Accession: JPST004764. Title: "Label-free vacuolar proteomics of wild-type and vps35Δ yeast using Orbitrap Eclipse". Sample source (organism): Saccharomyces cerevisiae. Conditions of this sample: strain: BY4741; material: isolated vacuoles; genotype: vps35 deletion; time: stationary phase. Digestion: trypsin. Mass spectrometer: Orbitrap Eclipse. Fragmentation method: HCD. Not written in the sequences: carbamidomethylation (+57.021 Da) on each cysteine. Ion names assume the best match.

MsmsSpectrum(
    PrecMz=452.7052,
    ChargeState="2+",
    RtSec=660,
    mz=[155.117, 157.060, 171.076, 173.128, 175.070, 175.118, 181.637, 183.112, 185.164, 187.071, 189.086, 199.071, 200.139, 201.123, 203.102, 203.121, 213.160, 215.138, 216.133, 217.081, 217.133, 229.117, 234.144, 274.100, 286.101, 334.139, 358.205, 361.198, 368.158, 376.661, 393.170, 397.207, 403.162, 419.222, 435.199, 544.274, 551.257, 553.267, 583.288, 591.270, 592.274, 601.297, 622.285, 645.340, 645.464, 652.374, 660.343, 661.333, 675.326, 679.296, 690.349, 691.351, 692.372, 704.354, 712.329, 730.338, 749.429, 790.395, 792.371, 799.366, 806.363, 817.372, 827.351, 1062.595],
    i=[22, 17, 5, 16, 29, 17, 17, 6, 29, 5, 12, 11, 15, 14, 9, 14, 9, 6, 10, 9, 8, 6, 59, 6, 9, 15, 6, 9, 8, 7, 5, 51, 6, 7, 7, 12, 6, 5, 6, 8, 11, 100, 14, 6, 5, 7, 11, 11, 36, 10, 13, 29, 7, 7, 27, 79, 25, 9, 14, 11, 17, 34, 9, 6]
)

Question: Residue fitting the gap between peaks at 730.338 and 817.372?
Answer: The match is serine (S): gap 87.034, residue mass 87.032.

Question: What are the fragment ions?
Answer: 234.144 -> y2; 397.207 -> y3; 544.274 -> y4; 601.297 -> y5; 730.338 -> y6; 817.372 -> y7; 175.070 -> b2; 216.133 -> y2-H2O; 583.288 -> y5-H2O; 712.329 -> y6-H2O; 799.366 -> y7-H2O; 157.060 -> b2-H2O; 286.101 -> b3-H2O; 187.071 -> int. EG; 189.086 -> int. SE-CO; 199.071 -> int. SE-H2O; 217.081 -> int. SE; 334.139 -> int. EGF; 368.158 -> int. GFY

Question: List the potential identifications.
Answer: {"SSEGFYSK": "99%"}

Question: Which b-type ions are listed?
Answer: b2.

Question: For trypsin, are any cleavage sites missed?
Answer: None were missed.